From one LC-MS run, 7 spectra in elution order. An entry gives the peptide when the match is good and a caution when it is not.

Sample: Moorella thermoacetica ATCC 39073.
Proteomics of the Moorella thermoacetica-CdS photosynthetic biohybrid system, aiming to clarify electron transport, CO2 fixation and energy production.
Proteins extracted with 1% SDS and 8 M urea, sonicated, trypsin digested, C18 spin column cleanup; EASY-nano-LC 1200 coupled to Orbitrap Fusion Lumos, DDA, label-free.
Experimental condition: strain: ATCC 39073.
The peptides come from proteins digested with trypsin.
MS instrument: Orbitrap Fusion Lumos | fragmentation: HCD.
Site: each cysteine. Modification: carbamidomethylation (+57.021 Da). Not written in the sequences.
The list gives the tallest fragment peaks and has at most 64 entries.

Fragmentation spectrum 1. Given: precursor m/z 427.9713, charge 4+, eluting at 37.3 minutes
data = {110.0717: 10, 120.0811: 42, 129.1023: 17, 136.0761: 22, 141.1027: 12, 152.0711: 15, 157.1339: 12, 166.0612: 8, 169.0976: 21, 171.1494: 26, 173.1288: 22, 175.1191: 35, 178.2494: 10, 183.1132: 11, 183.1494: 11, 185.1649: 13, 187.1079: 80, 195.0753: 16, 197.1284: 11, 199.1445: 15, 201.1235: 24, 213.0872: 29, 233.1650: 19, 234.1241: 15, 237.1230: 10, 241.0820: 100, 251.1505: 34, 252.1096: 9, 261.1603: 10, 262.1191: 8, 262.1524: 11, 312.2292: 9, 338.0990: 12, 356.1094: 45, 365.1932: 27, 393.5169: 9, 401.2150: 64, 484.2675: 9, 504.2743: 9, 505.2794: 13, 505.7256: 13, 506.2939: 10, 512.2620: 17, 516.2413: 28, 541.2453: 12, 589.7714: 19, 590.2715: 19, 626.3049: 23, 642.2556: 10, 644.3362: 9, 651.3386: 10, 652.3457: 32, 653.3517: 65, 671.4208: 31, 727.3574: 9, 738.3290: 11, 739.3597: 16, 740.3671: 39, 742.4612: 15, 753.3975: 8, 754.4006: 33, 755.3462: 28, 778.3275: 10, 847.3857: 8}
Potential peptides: {"VVIFAPAYGHHDPER as its M+1 isotope": "99%"}
Chemical formula: C79H114N22O21
Monoisotopic mass: 1706.8529 Da
Protein: 1,2-diacylglycerol 3-glucosyltransferase (Moth_1133, Q2RJE2)
Peaks accounted for: 110.0717 [immonium H]; 120.0811 [immonium F]; 136.0761 [immonium Y]; 171.1494 [a2]; 175.1191 [y1]; 199.1445 [b2]; 312.2292 [b3]; 393.5169 [y10^3]; 401.2150 [y3]; 505.7256 [y8^2]; 516.2413 [y4]; 541.2453 [y9^2]; 589.7714 [y10^2]; 590.2715 [y10^2+i]; 847.3857 [y7]

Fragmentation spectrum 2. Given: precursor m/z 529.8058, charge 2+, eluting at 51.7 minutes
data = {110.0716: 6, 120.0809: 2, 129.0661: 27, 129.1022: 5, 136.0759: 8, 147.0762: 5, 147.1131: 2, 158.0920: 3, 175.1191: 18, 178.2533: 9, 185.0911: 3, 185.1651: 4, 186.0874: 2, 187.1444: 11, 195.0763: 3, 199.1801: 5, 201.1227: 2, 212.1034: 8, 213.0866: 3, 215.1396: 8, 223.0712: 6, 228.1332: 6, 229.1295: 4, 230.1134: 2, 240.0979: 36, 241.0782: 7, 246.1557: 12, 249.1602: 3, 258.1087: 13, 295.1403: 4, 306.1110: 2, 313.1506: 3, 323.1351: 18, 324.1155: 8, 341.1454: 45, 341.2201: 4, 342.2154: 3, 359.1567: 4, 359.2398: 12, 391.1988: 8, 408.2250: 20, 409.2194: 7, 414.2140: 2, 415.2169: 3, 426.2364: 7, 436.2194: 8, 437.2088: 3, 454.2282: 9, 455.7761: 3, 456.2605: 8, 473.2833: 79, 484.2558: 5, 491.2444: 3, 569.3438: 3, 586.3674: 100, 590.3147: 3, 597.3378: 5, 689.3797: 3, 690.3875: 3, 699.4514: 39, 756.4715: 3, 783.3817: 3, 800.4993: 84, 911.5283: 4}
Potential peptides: {"EQTLINLAR as its M+1 isotope": "99%"}
Chemical formula: C45H80N14O15
Monoisotopic mass: 1056.5928 Da
Peaks accounted for: 158.0920 [y1-NH3]; 175.1191 [y1]; 187.1444 [int TL-CO]; 215.1396 [int TL]; 228.1332 [int IN]; 229.1295 [y2-NH3]; 230.1134 [a2]; 240.0979 [b2-H2O]; 246.1557 [y2]; 258.1087 [b2]; 341.1454 [b3-H2O]; 341.2201 [int LIN]; 342.2154 [y3-NH3]; 359.1567 [b3]; 359.2398 [y3]; 454.2282 [b4-H2O]; 455.7761 [y8-H2O^2]; 456.2605 [y4-NH3]; 473.2833 [y4]; 569.3438 [y5-NH3]; 586.3674 [y5]; 699.4514 [y6]; 800.4993 [y7]; 911.5283 [y8-NH3]

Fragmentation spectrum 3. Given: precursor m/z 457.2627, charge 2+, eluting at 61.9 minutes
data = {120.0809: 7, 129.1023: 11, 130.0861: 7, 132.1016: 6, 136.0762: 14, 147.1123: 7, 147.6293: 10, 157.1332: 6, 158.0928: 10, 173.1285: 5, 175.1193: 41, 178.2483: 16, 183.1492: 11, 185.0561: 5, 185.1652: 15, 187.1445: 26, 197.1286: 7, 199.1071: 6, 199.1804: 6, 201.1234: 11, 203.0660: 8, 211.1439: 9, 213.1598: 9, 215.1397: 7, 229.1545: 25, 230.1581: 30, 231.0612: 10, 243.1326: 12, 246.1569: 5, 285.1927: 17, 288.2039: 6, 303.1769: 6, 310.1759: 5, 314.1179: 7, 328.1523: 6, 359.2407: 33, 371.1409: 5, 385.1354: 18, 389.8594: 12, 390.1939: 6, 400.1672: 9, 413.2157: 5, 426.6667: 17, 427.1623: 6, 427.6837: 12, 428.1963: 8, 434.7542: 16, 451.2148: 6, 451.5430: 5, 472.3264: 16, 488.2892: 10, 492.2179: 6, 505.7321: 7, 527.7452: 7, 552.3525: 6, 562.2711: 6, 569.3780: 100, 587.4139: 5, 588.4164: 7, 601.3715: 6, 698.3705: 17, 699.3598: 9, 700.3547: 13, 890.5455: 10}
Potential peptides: {"DDIPLLAR as its M+1 isotope": "99%"}
Chemical formula: C40H69N11O13
Monoisotopic mass: 911.5076 Da
Peaks accounted for: 158.0928 [y1-NH3]; 175.1193 [y1]; 203.0660 [a2]; 231.0612 [b2]; 246.1569 [y2]; 285.1927 [y5^2]; 359.2407 [y3]; 472.3264 [y4]; 552.3525 [y5-NH3]; 569.3780 [y5]

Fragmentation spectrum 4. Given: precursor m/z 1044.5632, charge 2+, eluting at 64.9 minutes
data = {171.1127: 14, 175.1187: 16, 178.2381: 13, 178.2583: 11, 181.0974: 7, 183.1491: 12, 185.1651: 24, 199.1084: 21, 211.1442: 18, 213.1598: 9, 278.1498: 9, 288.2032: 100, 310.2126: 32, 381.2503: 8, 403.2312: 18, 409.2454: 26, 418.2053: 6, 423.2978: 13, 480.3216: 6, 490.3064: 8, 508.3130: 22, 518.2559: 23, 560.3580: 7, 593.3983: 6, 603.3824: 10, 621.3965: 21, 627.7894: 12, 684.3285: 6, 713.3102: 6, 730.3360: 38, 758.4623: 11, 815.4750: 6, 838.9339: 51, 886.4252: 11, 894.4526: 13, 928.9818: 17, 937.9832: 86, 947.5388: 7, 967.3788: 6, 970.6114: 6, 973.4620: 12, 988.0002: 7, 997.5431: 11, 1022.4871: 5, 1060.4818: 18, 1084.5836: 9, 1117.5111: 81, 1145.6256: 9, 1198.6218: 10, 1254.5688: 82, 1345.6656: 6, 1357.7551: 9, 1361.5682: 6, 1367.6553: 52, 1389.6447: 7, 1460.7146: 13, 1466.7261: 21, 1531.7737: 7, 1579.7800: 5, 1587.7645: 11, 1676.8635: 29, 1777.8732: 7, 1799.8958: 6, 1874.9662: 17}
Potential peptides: {"LVPTPIVLHGSSGVPDDDIR as its M+1 isotope": "99%"}
Chemical formula: C92H151N25O30
Monoisotopic mass: 2086.1059 Da
Peaks accounted for: 171.1127 [int PT-CO]; 175.1187 [y1]; 181.0974 [int PT-H2O]; 183.1491 [int PI-CO]; 185.1651 [a2]; 199.1084 [int PT]; 211.1442 [int PI]; 213.1598 [b2]; 288.2032 [y2]; 310.2126 [b3]; 403.2312 [y3]; 409.2454 [int PTPI]; 423.2978 [int PIVL]; 480.3216 [a5]; 490.3064 [b5-H2O]; 508.3130 [b5]; 518.2559 [y4]; 560.3580 [int PIVLH]; 593.3983 [a6]; 603.3824 [b6-H2O]; 621.3965 [b6]; 627.7894 [y12^2]; 684.3285 [y13^2]; 713.3102 [y6-NH3]; 730.3360 [y6]; 838.9339 [y16^2]; 886.4252 [y8]; 928.9818 [y18-H2O^2]; 937.9832 [y18^2]; 970.6114 [b9]; 973.4620 [y9]; 1060.4818 [y10]; 1117.5111 [y11]; 1254.5688 [y12]; 1367.6553 [y13]; 1466.7261 [y14]; 1676.8635 [y16]; 1874.9662 [y18]

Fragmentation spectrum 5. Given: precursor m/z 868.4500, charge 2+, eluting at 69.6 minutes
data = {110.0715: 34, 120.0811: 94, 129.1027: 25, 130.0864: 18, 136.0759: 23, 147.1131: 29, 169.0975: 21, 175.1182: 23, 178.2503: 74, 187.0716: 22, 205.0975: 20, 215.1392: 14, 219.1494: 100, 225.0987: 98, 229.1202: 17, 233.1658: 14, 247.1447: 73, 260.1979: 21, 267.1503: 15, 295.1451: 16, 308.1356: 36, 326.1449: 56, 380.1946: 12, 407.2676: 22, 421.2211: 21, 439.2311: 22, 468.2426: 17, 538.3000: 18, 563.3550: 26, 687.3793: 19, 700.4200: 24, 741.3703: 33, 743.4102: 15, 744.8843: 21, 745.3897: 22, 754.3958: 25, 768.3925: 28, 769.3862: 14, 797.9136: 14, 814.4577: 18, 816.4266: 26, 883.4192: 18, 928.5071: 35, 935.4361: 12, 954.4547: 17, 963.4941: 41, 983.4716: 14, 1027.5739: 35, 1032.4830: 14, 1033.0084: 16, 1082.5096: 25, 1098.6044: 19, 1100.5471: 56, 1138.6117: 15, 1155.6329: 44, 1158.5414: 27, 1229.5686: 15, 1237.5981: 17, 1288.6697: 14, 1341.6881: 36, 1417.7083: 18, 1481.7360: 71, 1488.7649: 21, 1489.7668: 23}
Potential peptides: {"VFFGEGAVNNHGVFLK as its M+1 isotope": "99%"}
Chemical formula: C82H119N21O21
Monoisotopic mass: 1733.8889 Da
Peaks accounted for: 110.0715 [immonium H]; 120.0811 [immonium F]; 129.1027 [y1-H2O]; 130.0864 [y1-NH3]; 147.1131 [y1]; 219.1494 [a2]; 247.1447 [b2]; 260.1979 [y2]; 407.2676 [y3]; 563.3550 [y5]; 700.4200 [y6]; 744.8843 [y14^2]; 745.3897 [y14^2+i]; 814.4577 [y7]; 928.5071 [y8]; 1027.5739 [y9]; 1098.6044 [y10]; 1138.6117 [y11-NH3]; 1155.6329 [y11]; 1229.5686 [b12]; 1341.6881 [y13]; 1488.7649 [y14]; 1489.7668 [y14+i]

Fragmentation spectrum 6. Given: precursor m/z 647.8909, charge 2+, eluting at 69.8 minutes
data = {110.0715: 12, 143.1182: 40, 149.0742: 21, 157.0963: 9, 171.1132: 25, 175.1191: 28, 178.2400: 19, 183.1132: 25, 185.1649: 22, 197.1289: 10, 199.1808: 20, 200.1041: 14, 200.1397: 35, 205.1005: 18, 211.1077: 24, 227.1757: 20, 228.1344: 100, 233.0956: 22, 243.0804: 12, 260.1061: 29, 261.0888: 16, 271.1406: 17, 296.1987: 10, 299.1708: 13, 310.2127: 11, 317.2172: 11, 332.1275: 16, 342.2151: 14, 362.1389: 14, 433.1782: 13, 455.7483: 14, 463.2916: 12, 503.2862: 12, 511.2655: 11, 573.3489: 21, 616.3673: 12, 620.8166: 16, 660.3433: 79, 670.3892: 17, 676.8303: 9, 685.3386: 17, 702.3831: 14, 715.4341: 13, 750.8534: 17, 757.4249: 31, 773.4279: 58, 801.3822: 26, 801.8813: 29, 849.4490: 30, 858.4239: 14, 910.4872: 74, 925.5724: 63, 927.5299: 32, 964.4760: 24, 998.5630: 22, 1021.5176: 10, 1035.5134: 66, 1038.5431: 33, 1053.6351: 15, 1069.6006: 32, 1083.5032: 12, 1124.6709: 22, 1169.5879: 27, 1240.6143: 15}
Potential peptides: {"AVAGAPLVIADGLK": "99%"}
Chemical formula: C59H103N15O17
Monoisotopic mass: 1293.7656 Da
Protein: 4Fe-4S ferredoxin, iron-sulfur binding protein (Moth_1109, Q2RJG6)
Peaks accounted for: 143.1182 [a2]; 171.1132 [b2]; 299.1708 [b4]; 317.2172 [y3]; 463.2916 [y9^2]; 503.2862 [y5]; 616.3673 [y6]; 715.4341 [y7]; 925.5724 [y9]; 1053.6351 [y11]; 1124.6709 [y12]

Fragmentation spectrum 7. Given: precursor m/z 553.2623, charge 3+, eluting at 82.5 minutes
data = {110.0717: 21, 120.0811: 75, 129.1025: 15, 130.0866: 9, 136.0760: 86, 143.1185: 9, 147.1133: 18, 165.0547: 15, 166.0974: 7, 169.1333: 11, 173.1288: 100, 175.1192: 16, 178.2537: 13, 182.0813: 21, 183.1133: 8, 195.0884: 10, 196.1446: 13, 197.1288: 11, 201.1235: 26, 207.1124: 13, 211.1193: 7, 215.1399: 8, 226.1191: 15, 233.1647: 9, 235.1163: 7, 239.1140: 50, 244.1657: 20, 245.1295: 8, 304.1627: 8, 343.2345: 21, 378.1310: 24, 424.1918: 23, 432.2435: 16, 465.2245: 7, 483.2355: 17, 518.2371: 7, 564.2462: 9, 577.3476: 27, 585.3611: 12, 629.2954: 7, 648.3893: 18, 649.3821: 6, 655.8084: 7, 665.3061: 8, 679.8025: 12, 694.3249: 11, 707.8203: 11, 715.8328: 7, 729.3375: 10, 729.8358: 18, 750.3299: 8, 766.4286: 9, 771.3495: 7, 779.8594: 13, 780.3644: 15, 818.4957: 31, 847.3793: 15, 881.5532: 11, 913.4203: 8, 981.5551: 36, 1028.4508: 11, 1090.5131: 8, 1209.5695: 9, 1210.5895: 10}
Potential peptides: {"VTVYGLPEGSPFEPK and a calcium ion in place of two protons (+37.947 Da), position not fixed by the fragments": "40%"}
Peaks accounted for: 120.0811 [immonium F]; 129.1025 [y1-H2O]; 130.0866 [y1-NH3]; 136.0760 [immonium Y]; 147.1133 [y1]; 173.1288 [a2]; 183.1133 [b2-H2O]; 201.1235 [b2]; 244.1657 [y2]; 679.8025 [y12^2]; 729.3375 [y13^2]; 729.8358 [y13^2+i]; 771.3495 [y14-NH3^2]; 779.8594 [y14^2]; 780.3644 [y14^2+i]